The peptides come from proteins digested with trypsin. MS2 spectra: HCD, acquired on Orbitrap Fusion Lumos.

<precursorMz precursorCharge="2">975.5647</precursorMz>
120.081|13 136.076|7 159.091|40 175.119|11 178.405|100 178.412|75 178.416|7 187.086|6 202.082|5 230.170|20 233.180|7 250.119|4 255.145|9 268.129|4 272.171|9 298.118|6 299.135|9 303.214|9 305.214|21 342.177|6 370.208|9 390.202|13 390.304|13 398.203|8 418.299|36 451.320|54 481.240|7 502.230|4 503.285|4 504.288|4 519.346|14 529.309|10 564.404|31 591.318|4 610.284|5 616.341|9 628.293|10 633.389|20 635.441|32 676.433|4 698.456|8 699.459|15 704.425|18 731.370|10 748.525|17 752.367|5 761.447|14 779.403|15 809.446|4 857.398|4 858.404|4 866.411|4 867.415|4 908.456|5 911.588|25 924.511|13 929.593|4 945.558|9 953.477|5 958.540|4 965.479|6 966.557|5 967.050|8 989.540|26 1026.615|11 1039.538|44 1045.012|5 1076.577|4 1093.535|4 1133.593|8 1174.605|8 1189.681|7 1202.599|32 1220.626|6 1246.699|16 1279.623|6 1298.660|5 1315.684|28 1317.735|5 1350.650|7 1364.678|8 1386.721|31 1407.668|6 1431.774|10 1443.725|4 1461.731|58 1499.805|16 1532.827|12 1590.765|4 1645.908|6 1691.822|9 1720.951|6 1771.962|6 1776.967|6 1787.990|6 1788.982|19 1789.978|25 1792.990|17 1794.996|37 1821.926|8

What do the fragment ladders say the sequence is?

Converting the precursor at m/z 975.5647 (2+) to neutral mass gives 1949.115 Da.

The y ions, taken from the C-terminus, build up from water plus a proton (19.018):
y1 451.320: +432.302 = K(+304.21)
y2 564.404: +113.084 = L/I
y3 635.441: +71.037 = A
y4 748.525: +113.084 = L/I
y5 911.588: +163.063 = Y
y6 1026.615: +115.027 = D
y7 1189.681: +163.066 = Y
y8 1246.699: +57.018 = G
y9 1317.735: +71.036 = A
y10 1431.774: +114.039 = N
y11 1532.827: +101.053 = T
The gap from the last y ion to the whole peptide (MH+) is 417.30, which corresponds to L/I with the terminal +304.21

b ions, from the N-terminus, starting at a proton (1.007):
b1 418.299: +417.292 = L/I with the terminal +304.21
b2 519.346: +101.047 = T
b3 633.389: +114.043 = N
b4 704.425: +71.036 = A
b5 761.447: +57.022 = G
b6 924.511: +163.064 = Y
b7 1039.538: +115.027 = D
b8 1202.599: +163.061 = Y
b9 1315.684: +113.085 = L/I
b10 1386.721: +71.037 = A
b11 1499.805: +113.084 = L/I
The whole peptide (MH+ - H2O) lies 432.31 above the last b ion, matching K(+304.21)

The peptide that matches is [TMTpro]-LTNAGYDYLALK[TMTpro], with a calculated mass of 1949.112 Da. The steps do not tell L from I, so the letters chosen there are not shown by the ladders.

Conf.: high
Identified fragments:
- y1, 451.320
- y2, 564.404
- y3, 635.441
- y4, 748.525
- y5, 911.588
- y6, 1026.615
- y7, 1189.681
- y8, 1246.699
- y9, 1317.735
- y10, 1431.774
- y11, 1532.827
- b1, 418.299
- b2, 519.346
- b3, 633.389
- b4, 704.425
- b5, 761.447
- b6, 924.511
- b7, 1039.538
- b8, 1202.599
- b9, 1315.684
- b10, 1386.721
- b11, 1499.805
- b9-NH3, 1298.660
- a1, 390.304
- a4, 676.433
- a8, 1174.605
- parent-H2O^2, 966.557
- parent-NH3^2, 967.050
- Y immonium, 136.076
- intact tag, 305.214